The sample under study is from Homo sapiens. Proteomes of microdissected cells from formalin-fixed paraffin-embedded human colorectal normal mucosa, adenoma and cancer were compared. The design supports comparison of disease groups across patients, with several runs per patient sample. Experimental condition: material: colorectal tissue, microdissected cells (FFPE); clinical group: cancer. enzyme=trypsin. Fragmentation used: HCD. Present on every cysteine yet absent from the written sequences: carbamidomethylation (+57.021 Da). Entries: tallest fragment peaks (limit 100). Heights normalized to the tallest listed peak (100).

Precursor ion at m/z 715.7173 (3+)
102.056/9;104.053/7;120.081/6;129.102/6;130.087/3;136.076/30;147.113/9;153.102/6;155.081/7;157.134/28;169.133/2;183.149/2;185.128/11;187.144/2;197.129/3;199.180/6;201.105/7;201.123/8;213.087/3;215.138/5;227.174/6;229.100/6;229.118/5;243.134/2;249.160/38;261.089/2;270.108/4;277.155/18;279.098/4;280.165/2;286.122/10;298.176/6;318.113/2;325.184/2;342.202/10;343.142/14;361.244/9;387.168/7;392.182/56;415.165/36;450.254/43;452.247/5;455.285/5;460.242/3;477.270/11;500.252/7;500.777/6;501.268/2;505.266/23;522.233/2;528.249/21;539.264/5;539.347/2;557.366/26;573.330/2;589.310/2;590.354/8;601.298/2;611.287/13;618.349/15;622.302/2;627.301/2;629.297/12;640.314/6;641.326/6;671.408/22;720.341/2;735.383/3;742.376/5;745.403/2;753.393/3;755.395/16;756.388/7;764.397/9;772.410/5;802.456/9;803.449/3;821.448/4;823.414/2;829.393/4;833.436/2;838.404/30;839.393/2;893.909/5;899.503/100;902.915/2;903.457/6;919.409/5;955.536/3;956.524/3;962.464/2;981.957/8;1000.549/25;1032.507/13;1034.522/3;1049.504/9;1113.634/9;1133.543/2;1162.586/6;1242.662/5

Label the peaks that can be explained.
147.113 y1; 361.244 y3; 557.366 y5; 671.408 y6; 802.456 y7; 899.503 y8; 450.254 y8++; 1000.549 y9; 500.777 y9++; 1113.634 y10; 764.397 y14++; 277.155 b2; 392.182 b3; 505.266 b4; 618.349 b5; 903.457 b8; 1032.507 b9; 129.102 y1-H2O; 130.087 y1-NH3; 755.395 y14-H2O++; 249.160 a2; 477.270 a4; 590.354 a5; 155.081 internal PG; 169.133 internal PV-CO; 187.144 internal LT-CO; 197.129 internal PV; 199.180 internal IL-CO; 201.105 internal PM-CO; 201.123 internal VT; 215.138 internal LT; 227.174 internal IL; 229.100 internal PM; 229.118 internal DI; 243.134 internal EL; 261.089 internal ME; 279.098 internal YD; 280.165 internal PVT-H2O; 286.122 internal PGM; 298.176 internal PVT; 318.113 internal GME; 342.202 internal DIL; 343.142 internal PMN; 415.165 internal PGME; 528.249 internal PGMEL; 539.264 internal PMNPV; 629.297 internal PGMELT; 640.314 internal PMNPVT; 102.056 immonium E; 104.053 immonium M; 136.076 immonium Y

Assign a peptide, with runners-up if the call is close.
LYDILPGMELTPMNPVTLK
Conf.: 0.99
Could also be: none

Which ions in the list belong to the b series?
b2, b3, b4, b5, b8 and b9.